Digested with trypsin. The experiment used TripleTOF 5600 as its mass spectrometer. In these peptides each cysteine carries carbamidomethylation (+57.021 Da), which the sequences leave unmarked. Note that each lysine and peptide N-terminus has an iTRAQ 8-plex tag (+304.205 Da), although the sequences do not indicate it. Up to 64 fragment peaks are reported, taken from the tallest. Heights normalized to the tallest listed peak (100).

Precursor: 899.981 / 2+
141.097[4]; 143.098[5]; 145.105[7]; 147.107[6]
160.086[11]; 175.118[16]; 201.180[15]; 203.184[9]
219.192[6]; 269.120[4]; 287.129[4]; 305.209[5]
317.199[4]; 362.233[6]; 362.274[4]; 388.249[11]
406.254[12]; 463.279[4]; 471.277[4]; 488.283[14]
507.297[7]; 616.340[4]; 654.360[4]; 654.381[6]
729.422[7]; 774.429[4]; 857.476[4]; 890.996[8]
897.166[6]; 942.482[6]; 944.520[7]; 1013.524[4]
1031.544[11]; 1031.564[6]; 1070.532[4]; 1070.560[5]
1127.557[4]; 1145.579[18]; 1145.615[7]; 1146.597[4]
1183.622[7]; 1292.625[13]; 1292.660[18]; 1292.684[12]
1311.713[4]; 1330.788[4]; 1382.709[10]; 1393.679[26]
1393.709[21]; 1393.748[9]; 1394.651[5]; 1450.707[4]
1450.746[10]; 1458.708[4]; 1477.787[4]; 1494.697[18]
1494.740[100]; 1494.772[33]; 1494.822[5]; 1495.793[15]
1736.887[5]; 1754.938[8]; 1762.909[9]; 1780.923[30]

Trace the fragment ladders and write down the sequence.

Precursor record: m/z 899.981 | charge 2+ | neutral mass 1797.947 Da.

We read the y series from the C-terminus, starting from water plus a proton (19.018):
y1 175.118: +156.100 = R
y? 488.283: +313.165 = a gap, not read here
y? 616.340: +128.057 = Q
y? 729.422: +113.082 = L/I
y? 857.476: +128.054 = Q
y? 944.520: +87.044 = S
y? 1031.544: +87.024 = S
y? 1145.579: +114.035 = N
y? 1292.660: +147.081 = F
y? 1393.709: +101.049 = T
Delta mass, final y ion to intact peptide (MH+): 405.25 = T with the terminal +304.21

b series, reading in from the N-terminus, initial value a proton (1.007):
b1 406.254: +405.247 = T with the terminal +304.21
b3 654.381: +248.127 = a gap that may be F + T (this step gives no order)
b? 942.482: +288.101 = a gap that may be C(+57.02) + Q (this step gives no order)
b? 1070.532: +128.050 = Q
b? 1183.622: +113.090 = L/I
b? 1382.709: +199.087 = a gap that may be A + Q (this step gives no order)
b? 1495.793: +113.084 = L/I
Final b -> MH+ less water: 285.15 = a gap that may be E + R, or V + W (this step gives no order)

The complement of y 488.283 lies 71.03 from b 1382.709: A
The complement of y 175.118 lies 129.05 from b 1495.793: E

The spectrum matches TTFNSSQLQALER, whose calculated mass is 1797.953 Da. Caveat: nothing in these steps tells L from I.

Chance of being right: 99%
Marked peaks: 175.118: y1 | 305.209: cleaved tag | 406.254: b1 | 488.283: y4 | 616.340: y5 | 654.381: b3 | 729.422: y6 | 857.476: y7 | 942.482: b6 | 944.520: y8 | 1013.524: y9-H2O | 1031.544: y9 | 1070.532: b7 | 1145.579: y10 | 1183.622: b8 | 1292.660: y11 | 1382.709: b10 | 1393.709: y12 | 1477.787: b11-H2O | 1495.793: b11